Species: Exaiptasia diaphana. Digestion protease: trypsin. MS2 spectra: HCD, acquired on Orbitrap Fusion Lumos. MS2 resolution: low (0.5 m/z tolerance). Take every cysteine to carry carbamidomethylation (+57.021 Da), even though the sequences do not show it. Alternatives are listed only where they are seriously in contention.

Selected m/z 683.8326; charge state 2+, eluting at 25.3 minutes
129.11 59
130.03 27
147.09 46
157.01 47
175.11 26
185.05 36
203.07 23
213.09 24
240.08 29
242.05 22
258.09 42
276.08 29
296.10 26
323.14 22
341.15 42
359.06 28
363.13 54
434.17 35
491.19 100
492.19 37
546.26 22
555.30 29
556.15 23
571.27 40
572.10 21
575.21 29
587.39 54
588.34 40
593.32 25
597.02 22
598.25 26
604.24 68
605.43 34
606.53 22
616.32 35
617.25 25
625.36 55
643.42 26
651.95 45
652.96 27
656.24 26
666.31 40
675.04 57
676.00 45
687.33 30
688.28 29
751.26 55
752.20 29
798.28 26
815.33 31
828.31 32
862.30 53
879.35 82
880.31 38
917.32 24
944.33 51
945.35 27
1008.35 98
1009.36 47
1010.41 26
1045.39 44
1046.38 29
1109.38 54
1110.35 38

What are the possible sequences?
VGTTEQM[Oxidation]LGASEK [0.99]

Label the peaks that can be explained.
ion	m/z
y_1	147.09
y_2	276.08
y_3	363.13
y_4	434.17
y_5	491.19
y_6	604.24
y_7	751.26
y_8	879.35
y_9	1008.35
y_10	1109.38
y_10^2	555.30
b_2	157.01
b_3	258.09
b_4	359.06
b_6	616.32
b_3-18	240.08
b_4-18	341.15
b_6-18	598.25
a_2 or y_1-18	129.11
parent-18^2	675.04
y_5 13C	492.19
y_6 13C	605.43
y_7 13C	752.20
y_8 13C	880.31
y_9 13C	1009.36
y_10 13C	1110.35

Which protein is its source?
SH3 domain-containing GRB2-like protein B1 (A0A913WQ48), residues 133 to 145; the same sequence is also encoded elsewhere (other genes: 1).

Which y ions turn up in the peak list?
y1, y2, y3, y4, y5, y6, y7, y8, y9 and y10.

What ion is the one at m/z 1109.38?
Peak at m/z 1109.38, assigned y_10: the last 10 residues (TEQMLGASEK), charge 1+.